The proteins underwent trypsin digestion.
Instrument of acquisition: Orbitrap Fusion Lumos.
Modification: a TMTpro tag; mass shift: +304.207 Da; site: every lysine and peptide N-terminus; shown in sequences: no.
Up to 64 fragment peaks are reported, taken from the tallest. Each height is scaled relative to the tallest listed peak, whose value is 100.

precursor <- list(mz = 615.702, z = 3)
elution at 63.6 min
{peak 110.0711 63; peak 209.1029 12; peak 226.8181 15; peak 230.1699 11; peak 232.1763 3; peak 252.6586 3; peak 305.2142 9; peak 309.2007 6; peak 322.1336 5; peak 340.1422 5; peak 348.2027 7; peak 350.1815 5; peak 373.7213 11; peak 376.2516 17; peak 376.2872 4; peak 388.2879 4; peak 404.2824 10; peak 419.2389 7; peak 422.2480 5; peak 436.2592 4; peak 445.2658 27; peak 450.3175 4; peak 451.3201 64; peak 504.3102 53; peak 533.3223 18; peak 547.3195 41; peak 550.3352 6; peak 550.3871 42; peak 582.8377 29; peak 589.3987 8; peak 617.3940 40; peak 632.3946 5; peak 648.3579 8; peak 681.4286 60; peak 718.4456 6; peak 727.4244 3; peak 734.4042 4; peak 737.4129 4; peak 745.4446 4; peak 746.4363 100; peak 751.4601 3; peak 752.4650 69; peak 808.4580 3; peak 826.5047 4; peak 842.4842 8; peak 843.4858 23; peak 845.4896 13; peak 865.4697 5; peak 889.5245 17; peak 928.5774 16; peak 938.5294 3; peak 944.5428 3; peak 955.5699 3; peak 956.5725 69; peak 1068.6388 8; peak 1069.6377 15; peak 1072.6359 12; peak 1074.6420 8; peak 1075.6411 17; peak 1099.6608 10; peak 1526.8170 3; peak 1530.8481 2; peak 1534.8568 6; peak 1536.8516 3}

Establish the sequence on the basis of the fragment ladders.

The precursor, m/z 615.702 with charge state 3+, has neutral mass 1844.084 Da.

y fragments, read from the C-terminus, starting with one water and one proton (19.018):
y1 451.3201: +432.3023 = K(+304.21)
y2 550.3871: +99.0670 = V
y3 681.4286: +131.0415 = M
y4 752.4650: +71.0364 = A
y5 889.5245: +137.0595 = H
y7 1099.6608: +210.1363 = maybe L/I + P; order not shown
Taking the last y ion from MH+ leaves 745.43 = residues left unassigned

The b-ion series, read from the N-terminus, with a start of 1.007 (one proton):
b1 376.2516: +375.2443 = A with the terminal +304.21
b2 504.3102: +128.0586 = Q
b3 617.3940: +113.0838 = L/I
b4 746.4363: +129.0423 = E
b5 843.4858: +97.0495 = P
b6 956.5725: +113.0867 = L/I

matched_peptide = AQIEPLHAMVK; calculated_mass = 1844.084 Da. The steps do not tell L from I, so the letters chosen there are not shown by the ladders.

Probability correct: 0.99
Annotated peaks:
746.44  b4
752.47  y4
956.57  b6
451.32  y1
110.07  imm(H)
681.43  y3
504.31  b2
550.39  y2
547.32  b7²⁺
617.39  b3
582.84  b8²⁺
445.27  y5²⁺
843.49  b5
889.52  y5
376.25  b1
928.58  a6
209.10  int HA
1099.66  y7
305.21  intact tag
648.36  b9²⁺
589.40  a3
419.24  int PLHA
348.20  int PLH
718.45  a4
550.34  y7²⁺
340.14  int HAM